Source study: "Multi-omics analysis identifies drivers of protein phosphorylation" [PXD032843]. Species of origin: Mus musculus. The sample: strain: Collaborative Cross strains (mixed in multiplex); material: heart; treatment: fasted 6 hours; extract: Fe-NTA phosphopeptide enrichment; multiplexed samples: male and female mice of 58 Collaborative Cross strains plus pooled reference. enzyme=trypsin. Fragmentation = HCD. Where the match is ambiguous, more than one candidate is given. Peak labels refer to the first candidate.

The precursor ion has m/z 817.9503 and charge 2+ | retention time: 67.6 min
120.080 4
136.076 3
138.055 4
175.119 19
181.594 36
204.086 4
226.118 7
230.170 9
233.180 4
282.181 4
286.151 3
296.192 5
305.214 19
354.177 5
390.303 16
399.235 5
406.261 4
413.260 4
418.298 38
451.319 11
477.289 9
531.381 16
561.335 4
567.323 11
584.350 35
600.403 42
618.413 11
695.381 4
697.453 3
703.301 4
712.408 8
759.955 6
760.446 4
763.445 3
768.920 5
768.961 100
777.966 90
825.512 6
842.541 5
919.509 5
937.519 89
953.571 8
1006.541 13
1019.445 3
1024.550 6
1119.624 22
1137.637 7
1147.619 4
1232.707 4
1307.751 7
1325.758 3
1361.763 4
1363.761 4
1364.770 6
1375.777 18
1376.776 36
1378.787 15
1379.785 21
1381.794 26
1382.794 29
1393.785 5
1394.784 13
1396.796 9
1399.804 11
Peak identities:
175.12	y1
584.35	y5
712.41	y6
937.52	y8
418.30	b1
531.38	b2
286.15	y2-NH3
399.24	y3-NH3
567.32	y5-NH3
695.38	y6-NH3
1006.54	y9-H3PO4
1119.62	y10-H3PO4
600.40	b3-H3PO4
697.45	b4-H3PO4
825.51	b5-H3PO4
953.57	b6-H3PO4
390.30	a1
768.96	p-H3PO4 2+
226.12	internal PQ
282.18	internal PAL
354.18	internal PQQ
305.21	whole tag
Top hit: [+304.2071]-LLS[+79.9663]PQQPALQR [secure, 99%]
Modifications: a TMTpro tag on the N-terminus and phosphorylation on S3; Formula: C63[13C]7H121N18[15N]2O22P; Calculated mass: 1633.8877 Da; Mass error: -1.0 ppm; Backbone bonds with an ion: 6 of 10; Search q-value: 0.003; Taxon: Mus musculus; Observed mass: 1633.886 Da; Order not fixed by the main ion series: P4-Q5, P7-Q10